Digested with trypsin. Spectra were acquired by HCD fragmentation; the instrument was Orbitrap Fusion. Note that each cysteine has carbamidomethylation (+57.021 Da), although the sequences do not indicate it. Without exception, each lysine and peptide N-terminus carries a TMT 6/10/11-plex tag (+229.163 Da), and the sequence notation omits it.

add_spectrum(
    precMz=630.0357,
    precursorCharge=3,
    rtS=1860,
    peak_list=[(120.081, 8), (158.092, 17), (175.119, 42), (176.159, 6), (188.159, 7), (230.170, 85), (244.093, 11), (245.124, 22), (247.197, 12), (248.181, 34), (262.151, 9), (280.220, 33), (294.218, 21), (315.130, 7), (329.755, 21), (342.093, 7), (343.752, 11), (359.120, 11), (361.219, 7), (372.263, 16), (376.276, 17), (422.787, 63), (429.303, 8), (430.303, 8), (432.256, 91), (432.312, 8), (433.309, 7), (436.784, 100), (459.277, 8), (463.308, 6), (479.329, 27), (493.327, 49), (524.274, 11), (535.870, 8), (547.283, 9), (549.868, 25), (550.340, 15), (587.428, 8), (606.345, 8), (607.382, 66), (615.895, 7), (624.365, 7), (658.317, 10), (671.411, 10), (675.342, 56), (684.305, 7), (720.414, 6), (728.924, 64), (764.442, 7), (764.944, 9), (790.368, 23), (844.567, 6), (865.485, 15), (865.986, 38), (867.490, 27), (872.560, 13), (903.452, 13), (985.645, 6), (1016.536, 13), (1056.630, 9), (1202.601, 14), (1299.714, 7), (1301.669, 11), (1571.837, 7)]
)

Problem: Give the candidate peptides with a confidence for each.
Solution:
1. KVGELLDQDAVSR 99%

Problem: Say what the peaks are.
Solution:
158.092: y1-NH3
175.119: y1
230.170: whole tag
244.093: int DQ
245.124: y2-NH3
262.151: y2
294.218: b1++
315.130: int QDA
343.752: b2++
359.120: int DQD
361.219: y3
372.263: b3++
432.256: y4
436.784: b4++
493.327: b5++
547.283: y5
549.868: b6++
587.428: b1
607.382: b7++
624.365: precursor-NH3+++
658.317: y6-NH3
671.411: b8++
675.342: y6
720.414: b9-NH3++
728.924: b9++
764.442: b10++
764.944: b10++ isotope
790.368: y7
844.567: a4
872.560: b4
903.452: y8
985.645: b5
1016.536: y9
1202.601: y11
1301.669: y12

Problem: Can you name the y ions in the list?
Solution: y1, y2, y3, y4, y5, y6, y7, y8, y9, y11 and y12.

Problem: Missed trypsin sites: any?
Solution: 1; cleavage was missed after K1.